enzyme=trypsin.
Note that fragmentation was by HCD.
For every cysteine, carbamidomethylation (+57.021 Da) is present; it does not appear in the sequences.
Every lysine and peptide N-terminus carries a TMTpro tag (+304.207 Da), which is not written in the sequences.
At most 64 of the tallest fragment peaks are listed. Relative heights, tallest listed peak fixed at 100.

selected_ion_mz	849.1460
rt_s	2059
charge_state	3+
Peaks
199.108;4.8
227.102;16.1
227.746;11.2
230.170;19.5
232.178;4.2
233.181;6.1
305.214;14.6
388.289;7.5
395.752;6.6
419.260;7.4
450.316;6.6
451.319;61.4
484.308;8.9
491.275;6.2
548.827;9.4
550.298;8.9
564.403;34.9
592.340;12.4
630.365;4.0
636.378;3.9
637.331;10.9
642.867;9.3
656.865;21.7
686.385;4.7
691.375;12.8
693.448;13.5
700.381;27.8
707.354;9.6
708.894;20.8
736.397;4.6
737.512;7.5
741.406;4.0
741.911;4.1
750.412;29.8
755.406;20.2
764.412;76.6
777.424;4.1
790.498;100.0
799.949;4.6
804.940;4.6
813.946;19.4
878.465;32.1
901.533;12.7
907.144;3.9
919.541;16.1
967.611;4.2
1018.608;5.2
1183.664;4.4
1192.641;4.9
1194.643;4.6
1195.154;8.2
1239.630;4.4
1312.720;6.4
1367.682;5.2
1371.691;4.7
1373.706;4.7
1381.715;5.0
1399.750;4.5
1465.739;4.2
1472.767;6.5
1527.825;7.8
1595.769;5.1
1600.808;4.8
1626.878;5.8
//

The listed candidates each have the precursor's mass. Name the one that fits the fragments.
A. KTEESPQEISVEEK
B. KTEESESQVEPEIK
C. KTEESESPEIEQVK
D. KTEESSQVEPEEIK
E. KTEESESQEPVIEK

Answer: B
Matched b and y ions: 7 for A, 21 for B, 11 for C, 12 for D and 15 for E.

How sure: 0.99
Fragment annotation: 451.319 = y1, 564.403 = y2, 693.448 = y3, 790.498 = y4, 395.752 = y4²⁺, 919.541 = y5, 1018.608 = y6, 737.512 = b1, 967.611 = b3, 484.308 = b3²⁺, 548.827 = b4²⁺, 592.340 = b5²⁺, 1312.720 = b6, 656.865 = b6²⁺, 1399.750 = b7, 700.381 = b7²⁺, 1527.825 = b8, 764.412 = b8²⁺, 1626.878 = b9, 813.946 = b9²⁺, 878.465 = b10²⁺, 901.533 = y5-H2O, 691.375 = b7-H2O²⁺, 755.406 = b8-H2O²⁺, 804.940 = b9-H2O²⁺, 199.108 = int EP-CO, 227.102 = int EP, 305.214 = whole tag